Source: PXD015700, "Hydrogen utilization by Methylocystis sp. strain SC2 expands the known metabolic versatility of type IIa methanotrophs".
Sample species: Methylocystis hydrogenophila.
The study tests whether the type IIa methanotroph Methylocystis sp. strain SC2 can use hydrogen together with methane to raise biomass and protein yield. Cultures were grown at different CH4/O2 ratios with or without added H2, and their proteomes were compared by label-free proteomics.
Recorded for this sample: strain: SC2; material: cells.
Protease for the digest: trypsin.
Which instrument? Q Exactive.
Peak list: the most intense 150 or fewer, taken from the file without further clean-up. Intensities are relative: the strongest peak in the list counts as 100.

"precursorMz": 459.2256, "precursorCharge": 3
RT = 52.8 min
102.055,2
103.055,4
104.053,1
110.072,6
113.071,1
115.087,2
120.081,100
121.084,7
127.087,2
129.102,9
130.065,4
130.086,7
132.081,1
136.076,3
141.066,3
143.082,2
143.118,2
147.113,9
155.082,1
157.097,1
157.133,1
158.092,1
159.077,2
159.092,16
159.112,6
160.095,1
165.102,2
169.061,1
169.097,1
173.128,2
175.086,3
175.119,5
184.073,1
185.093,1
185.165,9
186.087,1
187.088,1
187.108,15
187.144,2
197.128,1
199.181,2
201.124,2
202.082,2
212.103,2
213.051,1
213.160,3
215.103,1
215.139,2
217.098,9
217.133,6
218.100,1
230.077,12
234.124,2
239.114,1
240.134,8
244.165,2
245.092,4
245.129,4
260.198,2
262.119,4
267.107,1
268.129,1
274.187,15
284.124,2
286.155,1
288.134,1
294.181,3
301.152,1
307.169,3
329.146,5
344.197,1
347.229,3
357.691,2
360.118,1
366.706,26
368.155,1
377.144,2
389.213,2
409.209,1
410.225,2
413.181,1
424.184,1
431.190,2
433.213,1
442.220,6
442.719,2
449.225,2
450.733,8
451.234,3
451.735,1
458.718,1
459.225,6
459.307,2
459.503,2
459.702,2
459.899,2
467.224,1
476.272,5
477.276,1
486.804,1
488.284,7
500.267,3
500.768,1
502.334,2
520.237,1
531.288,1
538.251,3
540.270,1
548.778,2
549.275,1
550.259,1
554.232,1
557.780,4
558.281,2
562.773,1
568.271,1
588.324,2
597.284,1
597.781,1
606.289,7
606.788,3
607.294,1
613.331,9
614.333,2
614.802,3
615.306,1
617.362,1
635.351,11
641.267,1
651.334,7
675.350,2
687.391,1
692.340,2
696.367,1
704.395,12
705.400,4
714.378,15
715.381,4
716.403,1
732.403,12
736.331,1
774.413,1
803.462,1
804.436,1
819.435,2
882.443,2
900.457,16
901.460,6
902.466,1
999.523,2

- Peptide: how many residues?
  The peptide has 11 residues.

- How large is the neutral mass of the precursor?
  First m/z − 1.00728, then × 3: 1374.655 Da.

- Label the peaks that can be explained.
  102.06: imm(E), 110.07: imm(H), 120.08: imm(F), 121.08: imm(F) isotope, 129.10: y1-H2O+, 130.09: y1-NH3+, 147.11: y1+, 159.09: imm(W), 160.10: imm(W) isotope, 173.13: internal-SL-CO, 187.11: internal-DV-CO, 201.12: internal-SL, 202.08: internal-ND-CO, 215.10: internal-DV, 230.08: internal-ND, 234.12: a2+, 239.11: internal-TH, 245.09: b2-NH3+, 260.20: y2+, 262.12: b2+, 267.11: internal-HE, 286.16: internal-VW, 288.13: internal-WT, 307.17: y5++, 329.15: internal-NDV, 347.23: y3+, 357.69: y6++, 360.12: b3-NH3+, 368.16: internal-THE, 377.14: b3+, 442.22: y7-NH3++, 442.72: y7-NH3++ isotope, 450.73: y7++, 451.23: y7++ isotope, 451.74: y7++ 2nd isotope, 459.23: prec+++, 467.22: internal-HESL, 476.27: y4+, 477.28: y4+ isotope, 500.27: y8++, 500.77: y8++ isotope, 548.78: y9-H2O++, 549.28: y9-H2O++ isotope, 554.23: internal-WTHE, 557.78: y9++, 558.28: y9++ isotope, 613.33: y5+, 614.33: y5+ isotope, 614.80: y10++, 615.31: y10++ isotope, 696.37: y6-H2O+, 714.38: y6+, 715.38: y6+ isotope, 882.44: y7-H2O+, 900.46: y7+, 901.46: y7+ isotope, 902.47: y7+ 2nd isotope, 999.52: y8+

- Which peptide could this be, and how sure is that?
  FNDVWTHESLK, probability 0.99